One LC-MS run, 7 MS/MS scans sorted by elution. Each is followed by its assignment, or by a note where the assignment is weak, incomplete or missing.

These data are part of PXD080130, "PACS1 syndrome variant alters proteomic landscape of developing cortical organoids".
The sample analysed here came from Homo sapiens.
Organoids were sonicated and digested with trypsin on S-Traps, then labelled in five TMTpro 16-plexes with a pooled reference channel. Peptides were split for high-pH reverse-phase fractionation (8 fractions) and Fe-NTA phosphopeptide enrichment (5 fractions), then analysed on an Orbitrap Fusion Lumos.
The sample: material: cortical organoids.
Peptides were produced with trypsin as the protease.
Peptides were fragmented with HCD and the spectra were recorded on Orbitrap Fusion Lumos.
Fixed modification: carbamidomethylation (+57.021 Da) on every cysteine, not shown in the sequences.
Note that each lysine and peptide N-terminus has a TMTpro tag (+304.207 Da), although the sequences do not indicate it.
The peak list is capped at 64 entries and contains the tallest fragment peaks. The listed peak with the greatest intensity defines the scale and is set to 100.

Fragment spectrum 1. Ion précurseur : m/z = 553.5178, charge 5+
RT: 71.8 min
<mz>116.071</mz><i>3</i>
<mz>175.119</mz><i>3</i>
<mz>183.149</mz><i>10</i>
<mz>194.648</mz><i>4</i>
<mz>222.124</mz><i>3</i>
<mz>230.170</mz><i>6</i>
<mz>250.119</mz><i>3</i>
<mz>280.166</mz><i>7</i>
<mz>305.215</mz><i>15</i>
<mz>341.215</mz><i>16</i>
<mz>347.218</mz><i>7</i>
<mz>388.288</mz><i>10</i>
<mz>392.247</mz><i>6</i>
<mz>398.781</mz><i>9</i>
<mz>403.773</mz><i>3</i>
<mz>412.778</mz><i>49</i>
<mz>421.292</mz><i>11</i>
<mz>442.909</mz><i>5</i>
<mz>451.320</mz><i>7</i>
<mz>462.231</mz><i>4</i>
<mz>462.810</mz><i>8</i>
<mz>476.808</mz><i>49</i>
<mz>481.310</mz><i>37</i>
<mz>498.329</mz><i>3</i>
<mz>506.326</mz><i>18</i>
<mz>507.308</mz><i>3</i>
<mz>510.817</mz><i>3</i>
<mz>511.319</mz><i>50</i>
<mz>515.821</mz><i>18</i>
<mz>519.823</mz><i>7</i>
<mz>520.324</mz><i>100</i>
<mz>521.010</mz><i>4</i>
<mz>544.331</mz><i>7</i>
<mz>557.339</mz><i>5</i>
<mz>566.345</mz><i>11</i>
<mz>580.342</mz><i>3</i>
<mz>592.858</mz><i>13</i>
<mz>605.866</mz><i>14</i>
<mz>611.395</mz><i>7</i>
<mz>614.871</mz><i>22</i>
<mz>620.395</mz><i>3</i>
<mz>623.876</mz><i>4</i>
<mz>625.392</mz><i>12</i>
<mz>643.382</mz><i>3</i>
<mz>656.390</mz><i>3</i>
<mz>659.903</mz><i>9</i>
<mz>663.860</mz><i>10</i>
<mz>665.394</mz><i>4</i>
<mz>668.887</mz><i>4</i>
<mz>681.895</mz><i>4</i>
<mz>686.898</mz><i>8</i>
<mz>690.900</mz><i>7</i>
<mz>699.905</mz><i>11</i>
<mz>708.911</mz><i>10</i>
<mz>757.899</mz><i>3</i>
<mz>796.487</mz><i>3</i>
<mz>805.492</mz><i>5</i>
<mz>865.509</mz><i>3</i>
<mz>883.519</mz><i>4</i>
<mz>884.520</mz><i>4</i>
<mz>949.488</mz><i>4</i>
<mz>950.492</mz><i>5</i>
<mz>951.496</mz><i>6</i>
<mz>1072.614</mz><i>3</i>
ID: SKQSPISTPTS(+79.97)PGSLRK 0.98
Peak assignments:
- 305.215: intact tag
- 392.247: b1
- 403.773: b2-H2O++
- 412.778: b2++
- 442.909: y9+++
- 451.320: y1
- 476.808: b3++
- 481.310: y6++
- 511.319: b4-H2O++
- 515.821: y7-H3PO4++
- 520.324: b4++
- 566.345: y8-H3PO4++
- 614.871: y9-H3PO4++
- 625.392: b6++
- 659.903: b7-H2O++
- 663.860: y9++
- 665.394: y10-H3PO4++
- 708.911: y11-H3PO4++
- 757.899: y11++

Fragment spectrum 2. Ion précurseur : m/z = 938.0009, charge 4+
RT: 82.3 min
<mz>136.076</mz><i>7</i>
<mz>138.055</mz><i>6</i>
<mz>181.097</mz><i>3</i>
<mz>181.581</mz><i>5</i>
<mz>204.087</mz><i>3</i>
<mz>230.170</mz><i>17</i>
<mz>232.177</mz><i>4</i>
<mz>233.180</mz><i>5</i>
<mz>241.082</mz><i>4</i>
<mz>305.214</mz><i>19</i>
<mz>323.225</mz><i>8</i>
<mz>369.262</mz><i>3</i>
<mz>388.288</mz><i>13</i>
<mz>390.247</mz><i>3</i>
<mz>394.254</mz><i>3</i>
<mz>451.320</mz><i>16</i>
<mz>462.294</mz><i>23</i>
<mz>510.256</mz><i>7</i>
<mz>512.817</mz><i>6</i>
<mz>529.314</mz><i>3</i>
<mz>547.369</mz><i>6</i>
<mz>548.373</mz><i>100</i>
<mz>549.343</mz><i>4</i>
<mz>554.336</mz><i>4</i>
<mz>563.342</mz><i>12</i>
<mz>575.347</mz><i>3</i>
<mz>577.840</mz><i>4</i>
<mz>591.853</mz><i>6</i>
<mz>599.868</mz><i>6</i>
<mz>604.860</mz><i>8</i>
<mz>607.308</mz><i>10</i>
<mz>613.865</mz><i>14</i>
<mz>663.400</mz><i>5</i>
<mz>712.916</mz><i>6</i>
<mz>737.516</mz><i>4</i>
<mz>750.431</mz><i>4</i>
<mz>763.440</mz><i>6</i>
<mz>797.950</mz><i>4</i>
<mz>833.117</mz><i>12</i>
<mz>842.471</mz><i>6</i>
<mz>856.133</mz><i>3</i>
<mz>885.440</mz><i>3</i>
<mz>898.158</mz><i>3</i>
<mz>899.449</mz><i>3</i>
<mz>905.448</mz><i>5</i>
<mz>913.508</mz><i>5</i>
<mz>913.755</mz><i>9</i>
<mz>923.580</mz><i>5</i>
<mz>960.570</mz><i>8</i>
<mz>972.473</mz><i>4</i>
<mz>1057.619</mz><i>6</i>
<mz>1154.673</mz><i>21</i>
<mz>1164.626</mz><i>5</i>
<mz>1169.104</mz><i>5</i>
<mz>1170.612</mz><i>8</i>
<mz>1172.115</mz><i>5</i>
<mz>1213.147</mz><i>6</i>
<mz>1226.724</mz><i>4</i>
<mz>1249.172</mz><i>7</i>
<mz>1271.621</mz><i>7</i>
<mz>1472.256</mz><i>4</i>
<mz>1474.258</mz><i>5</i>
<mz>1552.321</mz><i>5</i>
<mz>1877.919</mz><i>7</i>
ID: KADTTTPTTSAITASRSES(+79.97)PPPLSDPK 0.50 / KADTTTPTTSAITASRS(+79.97)ESPPPLSDPK 0.15 / KADTTTPTTSAITAS(+79.97)RSESPPPLSDPK 0.15 / KADTTTPTTS(+79.97)AITASRSESPPPLSDPK 0.10
Peak assignments, assuming the first:
- 305.214: intact tag
- 369.262: b1++
- 451.320: y1
- 462.294: b3++
- 510.256: PPLSD internal
- 512.817: b4++
- 529.314: y7++
- 548.373: y2
- 554.336: b5-H2O++
- 563.342: b5++
- 577.840: y8++
- 604.860: b6-H2O++
- 607.308: PPPLSD internal
- 613.865: b6++
- 663.400: y3
- 712.916: b8++
- 737.516: b1
- 750.431: y4
- 763.440: b9++
- 797.950: b10-H2O++
- 842.471: b11++
- 913.508: prec-H3PO4++++
- 913.755: prec-H3PO4++++ M+1
- 923.580: b3
- 960.570: y6
- 1057.619: y7
- 1154.673: y8
- 1164.626: y20-H3PO4++
- 1213.147: y21-H3PO4++
- 1226.724: b6
- 1249.172: b19-H3PO4++
- 1552.321: b25-H3PO4++

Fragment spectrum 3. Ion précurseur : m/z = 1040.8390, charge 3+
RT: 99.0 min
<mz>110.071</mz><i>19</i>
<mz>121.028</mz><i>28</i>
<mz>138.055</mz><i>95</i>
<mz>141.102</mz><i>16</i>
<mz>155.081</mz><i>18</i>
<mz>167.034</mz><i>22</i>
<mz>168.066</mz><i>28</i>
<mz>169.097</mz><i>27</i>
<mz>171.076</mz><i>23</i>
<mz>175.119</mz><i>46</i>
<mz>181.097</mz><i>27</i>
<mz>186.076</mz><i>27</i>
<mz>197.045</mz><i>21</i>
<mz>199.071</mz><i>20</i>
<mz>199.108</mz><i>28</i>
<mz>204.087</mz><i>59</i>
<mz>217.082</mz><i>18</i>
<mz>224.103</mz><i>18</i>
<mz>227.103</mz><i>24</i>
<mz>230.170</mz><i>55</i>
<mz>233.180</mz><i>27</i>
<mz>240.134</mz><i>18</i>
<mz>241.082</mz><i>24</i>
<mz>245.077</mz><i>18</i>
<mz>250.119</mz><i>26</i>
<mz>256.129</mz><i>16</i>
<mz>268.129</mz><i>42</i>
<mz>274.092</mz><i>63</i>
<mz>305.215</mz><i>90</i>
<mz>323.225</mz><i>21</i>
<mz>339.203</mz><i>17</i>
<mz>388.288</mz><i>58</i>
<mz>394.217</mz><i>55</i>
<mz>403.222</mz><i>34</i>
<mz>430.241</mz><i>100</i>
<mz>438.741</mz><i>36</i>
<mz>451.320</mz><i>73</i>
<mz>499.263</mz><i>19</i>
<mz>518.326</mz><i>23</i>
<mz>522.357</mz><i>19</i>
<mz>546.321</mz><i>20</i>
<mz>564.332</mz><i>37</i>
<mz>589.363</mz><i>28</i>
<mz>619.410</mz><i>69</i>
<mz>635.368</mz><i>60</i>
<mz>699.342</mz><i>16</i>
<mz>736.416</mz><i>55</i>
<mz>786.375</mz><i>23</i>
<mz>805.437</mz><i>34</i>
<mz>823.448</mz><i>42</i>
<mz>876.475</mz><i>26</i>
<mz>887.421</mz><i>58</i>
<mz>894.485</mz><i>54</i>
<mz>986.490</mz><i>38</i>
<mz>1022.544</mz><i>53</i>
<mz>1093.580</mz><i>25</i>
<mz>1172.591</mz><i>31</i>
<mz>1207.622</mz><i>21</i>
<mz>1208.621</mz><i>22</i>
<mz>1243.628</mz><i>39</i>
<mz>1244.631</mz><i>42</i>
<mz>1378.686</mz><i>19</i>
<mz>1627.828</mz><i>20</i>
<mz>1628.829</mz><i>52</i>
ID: GTTATSAQANSTPTSVASVVTSAES(+79.97)PASR 0.99
Peak assignments:
- 175.119: y1
- 256.129: PAS internal
- 305.215: intact tag
- 430.241: y4
- 499.263: y5-H3PO4
- 546.321: b3-H2O
- 564.332: b3
- 635.368: b4
- 699.342: y7-H3PO4
- 736.416: b5
- 786.375: y8-H3PO4
- 805.437: b6-H2O
- 823.448: b6
- 876.475: b7-H2O
- 887.421: y9-H3PO4
- 894.485: b7
- 986.490: y10-H3PO4
- 1022.544: b8
- 1093.580: b9
- 1172.591: y12-H3PO4
- 1207.622: b10
- 1208.621: b10 M+1
- 1243.628: y13-H3PO4
- 1244.631: y13-H3PO4 M+1
- 1378.686: b12-NH3
- 1627.828: y17-H3PO4

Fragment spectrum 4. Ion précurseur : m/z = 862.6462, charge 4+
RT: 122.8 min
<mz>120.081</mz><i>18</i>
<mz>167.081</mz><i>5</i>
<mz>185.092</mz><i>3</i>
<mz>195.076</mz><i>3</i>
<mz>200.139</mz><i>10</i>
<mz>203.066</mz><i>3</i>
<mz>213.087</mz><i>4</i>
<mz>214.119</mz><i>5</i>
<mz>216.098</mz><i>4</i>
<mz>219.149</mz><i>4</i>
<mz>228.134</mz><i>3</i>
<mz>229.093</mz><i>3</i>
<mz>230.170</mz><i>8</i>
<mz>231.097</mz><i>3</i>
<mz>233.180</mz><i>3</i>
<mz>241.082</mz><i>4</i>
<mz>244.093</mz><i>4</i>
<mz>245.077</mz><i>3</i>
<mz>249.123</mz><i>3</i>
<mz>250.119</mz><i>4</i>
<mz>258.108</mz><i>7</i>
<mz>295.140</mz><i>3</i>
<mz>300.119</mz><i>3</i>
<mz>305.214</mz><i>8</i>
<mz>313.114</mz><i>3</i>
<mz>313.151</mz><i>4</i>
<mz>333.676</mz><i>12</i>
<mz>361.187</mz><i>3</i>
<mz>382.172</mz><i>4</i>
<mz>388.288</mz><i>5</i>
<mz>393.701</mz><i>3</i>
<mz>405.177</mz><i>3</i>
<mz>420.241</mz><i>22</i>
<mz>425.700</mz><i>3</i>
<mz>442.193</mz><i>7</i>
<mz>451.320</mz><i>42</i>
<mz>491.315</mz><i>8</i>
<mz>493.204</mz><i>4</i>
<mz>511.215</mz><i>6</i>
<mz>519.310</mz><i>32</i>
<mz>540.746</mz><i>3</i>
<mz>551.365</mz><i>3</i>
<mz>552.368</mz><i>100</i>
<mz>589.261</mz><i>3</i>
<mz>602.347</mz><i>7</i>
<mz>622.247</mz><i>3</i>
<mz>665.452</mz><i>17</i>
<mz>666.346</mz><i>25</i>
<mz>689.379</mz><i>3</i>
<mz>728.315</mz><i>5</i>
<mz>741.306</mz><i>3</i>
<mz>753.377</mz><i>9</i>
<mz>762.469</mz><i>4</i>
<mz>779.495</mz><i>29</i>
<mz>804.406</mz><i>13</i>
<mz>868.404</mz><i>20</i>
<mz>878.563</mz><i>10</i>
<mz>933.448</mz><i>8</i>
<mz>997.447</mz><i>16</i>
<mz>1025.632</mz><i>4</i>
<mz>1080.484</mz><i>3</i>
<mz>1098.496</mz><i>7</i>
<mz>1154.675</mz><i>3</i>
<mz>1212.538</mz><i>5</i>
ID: DVM(+15.99)SDETNNEETES(+79.97)PSQEFVNITK 0.75 / DVM(+15.99)SDETNNEETESPS(+79.97)QEFVNITK 0.10 / DVM(+15.99)SDETNNEET(+79.97)ESPSQEFVNITK 0.10
Peak assignments, assuming the first:
- 120.081: immonium F
- 167.081: PS-H2O internal
- 185.092: PS internal
- 200.139: NI-CO internal
- 203.066: SD internal
- 213.087: ET-H2O internal
- 214.119: VN internal
- 216.098: TN internal
- 228.134: NI internal
- 229.093: NN internal
- 231.097: ET internal
- 244.093: NE internal
- 245.077: DE internal
- 258.108: QE internal
- 295.140: PSQ-H2O internal
- 305.214: intact tag
- 313.151: PSQ internal
- 361.187: FVN internal
- 405.177: QEF internal
- 420.241: b1
- 442.193: PSQE internal
- 451.320: y1
- 491.315: a2
- 519.310: b2
- 552.368: y2
- 589.261: PSQEF internal
- 602.347: b3-CH4SO
- 665.452: y3
- 666.346: b3
- 689.379: b4-CH4SO
- 753.377: b4
- 762.469: y4-NH3
- 779.495: y4
- 804.406: b5-CH4SO
- 868.404: b5
- 878.563: y5
- 933.448: b6-CH4SO
- 997.447: b6
- 1025.632: y6
- 1080.484: b7-H2O
- 1098.496: b7
- 1154.675: y7
- 1212.538: b8

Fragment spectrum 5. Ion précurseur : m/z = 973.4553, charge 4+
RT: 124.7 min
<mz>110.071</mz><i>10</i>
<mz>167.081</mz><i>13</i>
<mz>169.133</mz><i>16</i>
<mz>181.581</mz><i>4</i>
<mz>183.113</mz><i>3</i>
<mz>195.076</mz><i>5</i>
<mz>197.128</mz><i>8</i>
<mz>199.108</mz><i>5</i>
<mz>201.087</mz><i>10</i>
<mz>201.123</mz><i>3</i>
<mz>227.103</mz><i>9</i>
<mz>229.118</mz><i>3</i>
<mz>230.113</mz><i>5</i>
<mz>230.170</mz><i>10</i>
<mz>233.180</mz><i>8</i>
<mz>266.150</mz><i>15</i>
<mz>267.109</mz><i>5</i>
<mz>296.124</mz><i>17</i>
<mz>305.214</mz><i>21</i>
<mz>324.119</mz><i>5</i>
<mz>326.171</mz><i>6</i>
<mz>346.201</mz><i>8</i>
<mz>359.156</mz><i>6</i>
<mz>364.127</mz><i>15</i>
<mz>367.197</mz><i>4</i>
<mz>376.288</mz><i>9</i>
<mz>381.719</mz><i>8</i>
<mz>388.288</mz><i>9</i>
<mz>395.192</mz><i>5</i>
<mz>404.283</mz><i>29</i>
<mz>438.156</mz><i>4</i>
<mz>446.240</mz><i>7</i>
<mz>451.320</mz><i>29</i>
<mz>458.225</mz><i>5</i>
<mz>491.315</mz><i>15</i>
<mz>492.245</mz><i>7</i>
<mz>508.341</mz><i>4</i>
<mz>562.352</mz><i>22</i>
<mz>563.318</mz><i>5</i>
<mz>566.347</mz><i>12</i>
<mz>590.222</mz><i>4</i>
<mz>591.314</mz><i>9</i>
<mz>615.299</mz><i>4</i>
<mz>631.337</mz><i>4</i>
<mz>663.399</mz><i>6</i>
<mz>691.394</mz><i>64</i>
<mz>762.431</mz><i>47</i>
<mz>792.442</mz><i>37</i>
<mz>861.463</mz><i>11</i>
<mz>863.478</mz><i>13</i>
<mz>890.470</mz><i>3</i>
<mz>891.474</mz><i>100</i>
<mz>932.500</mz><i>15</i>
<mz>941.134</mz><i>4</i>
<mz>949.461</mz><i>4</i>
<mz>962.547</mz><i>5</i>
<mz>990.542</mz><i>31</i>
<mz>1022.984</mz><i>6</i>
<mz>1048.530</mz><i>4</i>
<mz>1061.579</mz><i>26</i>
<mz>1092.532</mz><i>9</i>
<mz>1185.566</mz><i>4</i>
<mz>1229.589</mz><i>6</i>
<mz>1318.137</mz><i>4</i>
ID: VSAEAEVAPVS(+79.97)PEVTQEVVEEHCAS(+79.97)PEDK 0.85 / VSAEAEVAPVSPEVT(+79.97)QEVVEEHCAS(+79.97)PEDK 0.10
Peak assignments, assuming the first:
- 110.071: immonium H
- 169.133: PV-CO internal
- 183.113: VT-H2O internal
- 197.128: PV internal
- 199.108: PE-CO internal
- 201.087: AE internal
- 201.123: VT internal
- 227.103: PE internal
- 229.118: EV internal
- 230.113: TQ internal
- 267.109: EH internal
- 305.214: intact tag
- 326.171: PEV internal
- 359.156: TQE internal
- 364.127: PVS(+79.97) internal
- 376.288: a1
- 404.283: b1
- 451.320: y1
- 458.225: EVTQ internal
- 491.315: b2
- 562.352: b3
- 566.347: y2
- 590.222: PVS(+79.97)PE internal
- 615.299: y8-H3PO4++
- 663.399: a4
- 691.394: b4
- 762.431: b5
- 792.442: y4
- 861.463: y5-H3PO4
- 863.478: a6
- 891.474: b6
- 932.500: y6-H3PO4
- 962.547: a7
- 990.542: b7
- 1061.579: b8
- 1092.532: y7-H3PO4
- 1229.589: y8-H3PO4

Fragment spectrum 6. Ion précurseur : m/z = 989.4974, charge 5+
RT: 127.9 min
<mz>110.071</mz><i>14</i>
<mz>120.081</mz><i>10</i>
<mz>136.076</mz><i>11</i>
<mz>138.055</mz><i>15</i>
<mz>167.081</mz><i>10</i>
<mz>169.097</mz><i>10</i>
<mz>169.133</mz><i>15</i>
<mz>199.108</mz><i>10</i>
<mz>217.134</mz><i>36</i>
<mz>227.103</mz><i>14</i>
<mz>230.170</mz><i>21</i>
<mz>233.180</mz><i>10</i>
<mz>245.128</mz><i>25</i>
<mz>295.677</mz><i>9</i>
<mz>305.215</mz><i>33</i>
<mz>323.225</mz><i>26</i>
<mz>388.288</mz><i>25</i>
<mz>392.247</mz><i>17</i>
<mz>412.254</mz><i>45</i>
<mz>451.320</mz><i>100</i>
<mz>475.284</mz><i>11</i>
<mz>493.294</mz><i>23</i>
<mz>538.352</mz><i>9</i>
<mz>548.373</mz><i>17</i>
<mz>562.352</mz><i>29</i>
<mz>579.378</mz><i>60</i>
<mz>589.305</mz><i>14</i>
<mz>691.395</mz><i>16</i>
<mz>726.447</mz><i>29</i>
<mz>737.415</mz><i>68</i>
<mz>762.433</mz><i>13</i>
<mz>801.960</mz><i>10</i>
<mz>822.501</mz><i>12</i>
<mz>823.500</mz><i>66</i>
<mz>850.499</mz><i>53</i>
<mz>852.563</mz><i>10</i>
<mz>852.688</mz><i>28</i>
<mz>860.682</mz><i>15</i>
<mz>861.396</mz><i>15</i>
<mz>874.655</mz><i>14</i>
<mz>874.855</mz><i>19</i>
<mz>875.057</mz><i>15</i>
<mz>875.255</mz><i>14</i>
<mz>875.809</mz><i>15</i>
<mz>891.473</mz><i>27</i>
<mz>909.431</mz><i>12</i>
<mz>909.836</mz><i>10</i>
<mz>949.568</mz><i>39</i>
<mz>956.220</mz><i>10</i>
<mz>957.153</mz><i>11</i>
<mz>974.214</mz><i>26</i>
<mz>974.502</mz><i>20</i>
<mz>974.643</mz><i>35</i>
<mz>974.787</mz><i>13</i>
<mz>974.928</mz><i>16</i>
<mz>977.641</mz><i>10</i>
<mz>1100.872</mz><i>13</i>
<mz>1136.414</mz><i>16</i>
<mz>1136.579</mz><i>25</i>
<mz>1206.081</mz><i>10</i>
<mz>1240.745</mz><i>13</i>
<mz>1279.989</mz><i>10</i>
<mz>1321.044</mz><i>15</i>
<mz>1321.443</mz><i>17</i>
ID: STPFIVPSS(+79.97)PTEQEGRQDKPM(+15.99)DTSVLSEEGGEPFQK 0.55 / STPFIVPS(+79.97)SPTEQEGRQDKPM(+15.99)DTSVLSEEGGEPFQK 0.10 / STPFIVPSSPTEQEGRQDKPM(+15.99)DTSVLS(+79.97)EEGGEPFQK 0.10 / STPFIVPSSPTEQEGRQDKPM(+15.99)DTS(+79.97)VLSEEGGEPFQK 0.05
Peak assignments, assuming the first:
- 120.081: immonium F
- 199.108: TP internal
- 217.134: PF-CO internal
- 227.103: EP internal
- 245.128: PF internal
- 305.215: intact tag
- 392.247: b1
- 412.254: y4++
- 451.320: y1
- 475.284: b2-H2O
- 493.294: b2
- 562.352: a3
- 579.378: y2
- 726.447: y3
- 737.415: b4
- 822.501: a5
- 823.500: y4
- 850.499: b5
- 949.568: b6

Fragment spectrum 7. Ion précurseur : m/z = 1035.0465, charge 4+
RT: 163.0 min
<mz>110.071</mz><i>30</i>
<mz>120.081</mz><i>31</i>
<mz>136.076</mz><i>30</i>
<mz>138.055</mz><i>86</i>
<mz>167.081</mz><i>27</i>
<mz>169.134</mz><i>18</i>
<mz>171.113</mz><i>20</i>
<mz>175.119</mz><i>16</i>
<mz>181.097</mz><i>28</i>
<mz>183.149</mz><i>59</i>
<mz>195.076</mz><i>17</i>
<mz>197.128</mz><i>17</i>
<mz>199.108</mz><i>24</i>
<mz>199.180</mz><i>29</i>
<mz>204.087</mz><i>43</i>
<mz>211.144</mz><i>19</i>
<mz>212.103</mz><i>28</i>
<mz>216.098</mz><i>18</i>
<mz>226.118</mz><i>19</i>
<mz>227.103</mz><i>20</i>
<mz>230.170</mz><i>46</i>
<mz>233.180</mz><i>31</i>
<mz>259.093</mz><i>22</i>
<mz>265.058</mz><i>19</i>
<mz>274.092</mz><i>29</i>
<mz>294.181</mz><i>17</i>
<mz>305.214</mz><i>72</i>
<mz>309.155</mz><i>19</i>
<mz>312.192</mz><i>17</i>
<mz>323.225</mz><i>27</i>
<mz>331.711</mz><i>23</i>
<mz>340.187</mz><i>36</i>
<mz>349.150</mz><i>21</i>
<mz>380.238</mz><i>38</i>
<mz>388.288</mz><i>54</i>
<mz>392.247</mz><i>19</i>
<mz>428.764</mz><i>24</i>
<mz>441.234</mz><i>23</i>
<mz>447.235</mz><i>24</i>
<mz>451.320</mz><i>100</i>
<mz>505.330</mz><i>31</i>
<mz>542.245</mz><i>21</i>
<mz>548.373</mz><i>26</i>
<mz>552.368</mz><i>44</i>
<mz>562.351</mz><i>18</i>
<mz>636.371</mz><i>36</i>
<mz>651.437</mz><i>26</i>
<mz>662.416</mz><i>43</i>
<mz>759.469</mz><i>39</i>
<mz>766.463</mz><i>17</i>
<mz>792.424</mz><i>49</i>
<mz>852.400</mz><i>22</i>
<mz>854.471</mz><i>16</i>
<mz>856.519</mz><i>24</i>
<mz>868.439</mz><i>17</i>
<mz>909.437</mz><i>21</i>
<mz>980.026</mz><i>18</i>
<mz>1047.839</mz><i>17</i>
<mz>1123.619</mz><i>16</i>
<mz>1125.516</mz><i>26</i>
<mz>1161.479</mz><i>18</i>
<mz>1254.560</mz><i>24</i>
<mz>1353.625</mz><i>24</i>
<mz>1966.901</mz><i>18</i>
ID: SLMSS(+79.97)PEDLTKDFEELKAEEVDVTK 0.65 / SLMS(+79.97)SPEDLTKDFEELKAEEVDVTK 0.25
Peak assignments, assuming the first:
- 120.081: immonium F
- 305.214: intact tag
- 392.247: b1
- 451.320: y1
- 505.330: b2
- 552.368: y2
- 636.371: b3
- 651.437: y3
- 766.463: y4
- 792.424: b5-H3PO4
- 1123.619: y7